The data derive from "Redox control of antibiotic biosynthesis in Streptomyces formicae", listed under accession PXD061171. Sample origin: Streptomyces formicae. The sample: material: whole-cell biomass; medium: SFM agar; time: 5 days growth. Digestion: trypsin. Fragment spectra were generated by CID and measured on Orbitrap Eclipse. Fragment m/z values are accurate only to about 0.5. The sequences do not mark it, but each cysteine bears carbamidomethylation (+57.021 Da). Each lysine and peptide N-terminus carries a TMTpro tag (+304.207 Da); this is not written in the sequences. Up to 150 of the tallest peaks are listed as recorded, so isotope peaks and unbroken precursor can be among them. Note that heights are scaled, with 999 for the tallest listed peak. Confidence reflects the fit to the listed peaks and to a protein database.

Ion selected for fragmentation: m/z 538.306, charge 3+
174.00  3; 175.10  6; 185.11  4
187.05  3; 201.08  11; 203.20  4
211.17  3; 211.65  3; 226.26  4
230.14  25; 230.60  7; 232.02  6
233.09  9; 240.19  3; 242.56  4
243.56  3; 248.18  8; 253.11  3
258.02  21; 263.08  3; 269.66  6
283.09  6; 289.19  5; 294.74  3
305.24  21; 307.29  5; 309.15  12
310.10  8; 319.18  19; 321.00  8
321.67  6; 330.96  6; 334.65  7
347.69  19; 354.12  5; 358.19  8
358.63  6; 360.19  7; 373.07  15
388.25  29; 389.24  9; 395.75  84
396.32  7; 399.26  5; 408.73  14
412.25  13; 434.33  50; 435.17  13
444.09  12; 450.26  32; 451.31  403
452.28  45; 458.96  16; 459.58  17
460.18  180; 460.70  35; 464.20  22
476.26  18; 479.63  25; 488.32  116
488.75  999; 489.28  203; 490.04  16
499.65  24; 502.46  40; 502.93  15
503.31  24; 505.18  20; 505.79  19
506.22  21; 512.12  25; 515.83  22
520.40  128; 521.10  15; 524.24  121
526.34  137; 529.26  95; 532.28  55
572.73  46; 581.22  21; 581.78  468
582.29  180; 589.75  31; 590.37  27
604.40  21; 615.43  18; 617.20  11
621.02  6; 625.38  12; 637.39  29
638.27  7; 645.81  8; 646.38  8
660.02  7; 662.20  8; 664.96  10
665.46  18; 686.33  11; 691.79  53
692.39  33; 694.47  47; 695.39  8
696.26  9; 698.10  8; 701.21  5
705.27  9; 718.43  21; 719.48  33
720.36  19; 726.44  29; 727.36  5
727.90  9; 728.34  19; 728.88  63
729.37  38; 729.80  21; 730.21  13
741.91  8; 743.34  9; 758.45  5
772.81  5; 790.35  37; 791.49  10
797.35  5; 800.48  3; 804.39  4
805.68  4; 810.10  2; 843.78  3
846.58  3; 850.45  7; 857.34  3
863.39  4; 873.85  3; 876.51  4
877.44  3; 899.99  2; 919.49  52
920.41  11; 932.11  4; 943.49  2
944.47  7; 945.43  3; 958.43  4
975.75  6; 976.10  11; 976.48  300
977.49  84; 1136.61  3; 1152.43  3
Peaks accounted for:
mz,ion
395.75,b5(2+)
451.31,y1
452.28,y1 isotope
460.18,b6(2+)
488.75,b7(2+)
520.40,y2-H2O
529.26,b8-H2O(2+)
581.78,b9(2+)
590.37,y9(2+)
604.40,b3
637.39,y3
638.27,y3 isotope
694.47,y4
695.39,y4 isotope
719.48,b4
720.36,b4 isotope
790.35,b5
791.49,b5 isotope
919.49,b6
920.41,b6 isotope
976.48,b7
977.49,b7 isotope
Best match: EVADAEGVSK (secure, 99%)
Theoretical neutral mass: 1611.8965 Da
Matched intensity: 57%
Backbone bonds with an ion: 7 of 9
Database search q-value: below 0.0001
Protein: Aldehyde dehydrogenase (KY5_5044c, A0A291QEM8)
Precursor neutral mass: 1611.896 Da